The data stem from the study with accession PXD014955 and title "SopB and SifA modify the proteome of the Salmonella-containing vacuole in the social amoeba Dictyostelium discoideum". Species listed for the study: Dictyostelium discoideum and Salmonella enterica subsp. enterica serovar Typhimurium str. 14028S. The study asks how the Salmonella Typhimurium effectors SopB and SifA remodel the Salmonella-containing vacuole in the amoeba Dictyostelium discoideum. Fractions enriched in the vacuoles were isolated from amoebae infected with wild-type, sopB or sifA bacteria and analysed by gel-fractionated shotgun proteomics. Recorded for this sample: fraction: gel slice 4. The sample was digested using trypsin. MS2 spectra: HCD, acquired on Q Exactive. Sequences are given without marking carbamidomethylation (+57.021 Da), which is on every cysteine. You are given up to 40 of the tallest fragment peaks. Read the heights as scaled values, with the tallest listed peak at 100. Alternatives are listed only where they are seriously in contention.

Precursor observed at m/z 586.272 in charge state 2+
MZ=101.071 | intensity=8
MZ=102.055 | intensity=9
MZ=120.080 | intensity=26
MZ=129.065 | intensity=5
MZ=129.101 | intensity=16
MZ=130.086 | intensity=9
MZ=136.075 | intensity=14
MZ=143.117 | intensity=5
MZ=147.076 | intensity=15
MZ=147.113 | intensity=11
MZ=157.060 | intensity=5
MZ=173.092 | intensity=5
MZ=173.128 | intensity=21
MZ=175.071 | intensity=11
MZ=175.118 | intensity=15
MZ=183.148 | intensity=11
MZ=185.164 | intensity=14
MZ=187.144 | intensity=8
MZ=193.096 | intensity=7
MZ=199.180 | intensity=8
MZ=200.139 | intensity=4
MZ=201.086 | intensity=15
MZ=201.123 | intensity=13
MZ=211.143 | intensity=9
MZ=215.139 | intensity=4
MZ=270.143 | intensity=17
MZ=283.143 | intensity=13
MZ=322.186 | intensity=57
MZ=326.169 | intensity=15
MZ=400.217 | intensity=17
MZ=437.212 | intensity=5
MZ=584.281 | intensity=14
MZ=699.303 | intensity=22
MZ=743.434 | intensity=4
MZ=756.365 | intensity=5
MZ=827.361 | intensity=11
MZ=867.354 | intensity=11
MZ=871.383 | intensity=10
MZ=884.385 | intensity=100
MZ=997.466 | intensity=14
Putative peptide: SSIGQDFDFR [confident]
Modified residues: none
Calculated monoisotopic mass: 1170.5306 Da
Matched intensity: 63%
Protein: U3 small nucleolar RNA-associated protein 6 homolog (utp6, Q54WN5)
Species: Dictyostelium discoideum
Neutral mass: 1170.529 Da
Order taken from the database: none
Matched peaks:
- y7, 884.39
- y2, 322.19
- immonium F, 120.08
- y5, 699.30
- internal SI-CO, 173.13
- b3-H2O, 270.14
- a2, 147.08
- y1, 175.12
- y8, 997.47
- y4, 584.28
- internal SI, 201.12
- y7-NH3, 867.35
- y6, 827.36
- b2, 175.07
- immonium Q, 101.07
- b2-H2O, 157.06
- y3, 437.21